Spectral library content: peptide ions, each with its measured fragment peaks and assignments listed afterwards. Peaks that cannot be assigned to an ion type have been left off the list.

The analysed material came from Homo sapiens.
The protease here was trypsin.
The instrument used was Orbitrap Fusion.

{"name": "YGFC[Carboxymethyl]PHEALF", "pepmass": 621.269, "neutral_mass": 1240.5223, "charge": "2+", "mz": [120.080, 136.075, 148.075, 166.085, 185.126, 193.097, 221.091, 235.118, 267.107, 279.169, 364.162, 368.160, 396.133, 435.197, 446.670, 451.227, 482.188, 511.225, 548.282, 616.307, 713.362, 856.366, 874.374, 892.334, 963.363, 1021.447, 1076.447, 1078.466], "height": [78, 100, 7, 53, 3, 14, 28, 12, 3, 8, 9, 13, 3, 12, 4, 4, 9, 3, 17, 13, 30, 16, 17, 5, 30, 10, 25, 26], "ann": ["imm F", "imm Y", "y1-H2O", "y1", "internal AL", "a2", "b2", "internal PH", "internal HE", "y2", "internal PHE", "b3", "internal C[Carboxymethyl]PH", "internal PHEA", "b7²⁺", "internal HEAL", "b8²⁺", "y8²⁺", "internal PHEAL", "y5", "y6", "y7-H2O", "y7", "b7", "b8", "y8", "b9", "y9"]}
Estimated confidence: 99%

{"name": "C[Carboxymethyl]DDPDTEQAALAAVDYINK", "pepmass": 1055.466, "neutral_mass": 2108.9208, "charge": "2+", "mz": [185.092, 213.086, 244.128, 261.155, 296.124, 314.134, 328.113, 374.066, 374.240, 392.075, 443.177, 537.303, 571.234, 604.157, 642.271, 652.331, 687.189, 705.201, 751.397, 816.236, 822.434, 834.244, 850.932, 851.424, 859.931, 893.471, 962.304, 1006.555, 1015.331, 1016.314, 1033.337, 1077.590, 1086.357, 1104.370, 1148.628, 1199.455, 1217.454, 1259.657, 1276.689, 1288.497, 1388.698, 1405.726, 1506.774], "height": [6, 16, 8, 43, 16, 18, 8, 5, 21, 33, 18, 39, 22, 11, 12, 67, 12, 28, 41, 19, 76, 40, 18, 21, 41, 95, 27, 81, 13, 6, 24, 100, 9, 29, 95, 7, 14, 25, 54, 9, 6, 32, 17], "ann": ["internal DP-CO", "internal DP", "y2-NH3", "y2", "internal PDT-H2O", "internal PDT", "internal DDP", "b3-H2O", "y3", "b3", "internal PDTE", "y4", "internal PDTEQ", "b5", "internal PDTEQA", "y5", "b6-H2O", "b6", "y6", "b7-H2O", "y7", "b7", "y16-H2O²⁺", "y16-NH3²⁺", "y16²⁺", "y8", "b8", "y9", "b9-H2O", "b9-NH3", "b9", "y10", "b10-H2O", "b10", "y11", "b11-H2O", "b11", "y12-NH3", "y12", "b12", "y13-NH3", "y13", "y14"]}
Estimated confidence: 99%

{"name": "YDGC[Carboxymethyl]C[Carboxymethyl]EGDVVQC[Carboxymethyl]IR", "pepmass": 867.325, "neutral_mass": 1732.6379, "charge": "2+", "mz": [175.118, 251.099, 279.096, 288.203, 336.118, 449.217, 577.275, 676.344, 775.408, 890.442, 947.460, 1076.494, 1237.518, 1398.521, 1455.561], "height": [27, 18, 20, 14, 30, 26, 82, 77, 47, 39, 100, 42, 67, 16, 42], "ann": ["y1", "a2", "b2", "y2", "b3", "y3", "y4", "y5", "y6", "y7", "y8", "y9", "y10", "y11", "y12"]}
Estimated confidence: 99%